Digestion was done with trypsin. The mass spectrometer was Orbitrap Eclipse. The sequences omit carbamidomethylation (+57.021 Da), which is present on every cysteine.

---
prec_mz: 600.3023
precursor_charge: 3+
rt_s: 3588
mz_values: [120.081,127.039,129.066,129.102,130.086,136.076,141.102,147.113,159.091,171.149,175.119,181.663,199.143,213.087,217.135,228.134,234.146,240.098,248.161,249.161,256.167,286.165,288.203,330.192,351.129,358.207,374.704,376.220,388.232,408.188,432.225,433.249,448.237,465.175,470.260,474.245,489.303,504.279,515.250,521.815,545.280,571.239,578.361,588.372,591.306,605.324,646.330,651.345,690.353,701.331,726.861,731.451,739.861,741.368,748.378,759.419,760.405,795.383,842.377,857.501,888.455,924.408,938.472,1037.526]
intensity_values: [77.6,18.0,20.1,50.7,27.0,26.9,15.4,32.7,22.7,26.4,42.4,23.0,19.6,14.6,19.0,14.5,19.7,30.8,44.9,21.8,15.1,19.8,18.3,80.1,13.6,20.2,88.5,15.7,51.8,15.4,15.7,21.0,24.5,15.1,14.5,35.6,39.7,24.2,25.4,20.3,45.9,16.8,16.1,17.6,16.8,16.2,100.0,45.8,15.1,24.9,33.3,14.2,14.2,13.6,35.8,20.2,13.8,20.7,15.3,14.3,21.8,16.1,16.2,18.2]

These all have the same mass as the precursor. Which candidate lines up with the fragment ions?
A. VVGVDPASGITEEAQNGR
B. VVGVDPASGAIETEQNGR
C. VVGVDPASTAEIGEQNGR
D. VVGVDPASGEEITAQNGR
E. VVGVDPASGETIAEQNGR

Answer: D
Totals of matched b and y ions: 6 for A, 5 for B, 5 for C, 9 for D and 6 for E.

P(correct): 99%
Explained peaks:
  171.149 a_2
  175.119 y_1
  199.143 b_2
  256.167 b_3
  470.260 b_5
  474.245 y_4
  515.250 y_15+++
  545.280 y_5
  646.330 y_6
  759.419 y_7
  888.455 y_8